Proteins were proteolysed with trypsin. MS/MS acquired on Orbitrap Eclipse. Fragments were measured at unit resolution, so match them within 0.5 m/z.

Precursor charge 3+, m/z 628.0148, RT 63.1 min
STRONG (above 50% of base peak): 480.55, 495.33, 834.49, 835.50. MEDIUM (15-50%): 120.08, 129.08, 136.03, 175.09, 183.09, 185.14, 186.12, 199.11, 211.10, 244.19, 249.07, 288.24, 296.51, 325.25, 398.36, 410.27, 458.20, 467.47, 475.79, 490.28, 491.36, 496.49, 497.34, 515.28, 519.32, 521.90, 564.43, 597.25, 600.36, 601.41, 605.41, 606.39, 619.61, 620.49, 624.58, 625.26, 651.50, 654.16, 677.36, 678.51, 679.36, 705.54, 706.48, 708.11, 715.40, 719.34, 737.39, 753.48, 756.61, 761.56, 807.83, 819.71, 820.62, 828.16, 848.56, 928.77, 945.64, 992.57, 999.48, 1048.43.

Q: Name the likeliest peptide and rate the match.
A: {"RPAAVPLNASAPLSFASGR": "very strong, 99%"}

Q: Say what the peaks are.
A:
F immonium 120.08
a1 129.08
y1 175.09
b3 325.25
b8++ 410.27
b5 495.33
b5 13C 496.49
y5-H2O 519.32
a6 or b12-H2O++ 564.43
b7 705.54
b7 13C 706.48
y7 737.39
y8 834.49
y8 13C 835.50
y10 992.57

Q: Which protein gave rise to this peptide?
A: Phosphatidylinositol 3-and 4-kinase (TGME49_215700, S8EZ97), residues 1808 to 1826.

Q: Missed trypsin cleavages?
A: There are none.